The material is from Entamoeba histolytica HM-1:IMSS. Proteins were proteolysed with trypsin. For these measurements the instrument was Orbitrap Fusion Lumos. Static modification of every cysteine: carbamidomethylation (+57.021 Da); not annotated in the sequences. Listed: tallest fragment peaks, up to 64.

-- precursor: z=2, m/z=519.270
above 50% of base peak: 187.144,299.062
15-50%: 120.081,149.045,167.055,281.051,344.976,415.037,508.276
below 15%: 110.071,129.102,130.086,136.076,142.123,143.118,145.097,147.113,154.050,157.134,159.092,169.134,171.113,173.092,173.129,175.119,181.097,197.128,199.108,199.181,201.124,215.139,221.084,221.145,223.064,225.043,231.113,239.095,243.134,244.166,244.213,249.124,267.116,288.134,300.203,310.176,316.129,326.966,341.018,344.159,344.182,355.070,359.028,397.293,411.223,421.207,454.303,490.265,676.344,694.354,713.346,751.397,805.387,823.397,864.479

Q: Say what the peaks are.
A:
147.11  y1+ +K
310.18  y2+ +Y
411.22  y3+ +T
508.28  y4+ +P
694.35  y5+ +W
823.40  y6+ +E
215.14  b2+ +TL
344.18  b3+ +E
129.10  y1-H2O+
130.09  y1-NH3+
490.27  y4-H2O+
676.34  y5-H2O+
805.39  y6-H2O+
197.13  b2-H2O+
187.14  a2+
136.08  Imm-Y
159.09  Imm-W

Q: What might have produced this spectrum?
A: TLEWPTYK (99%)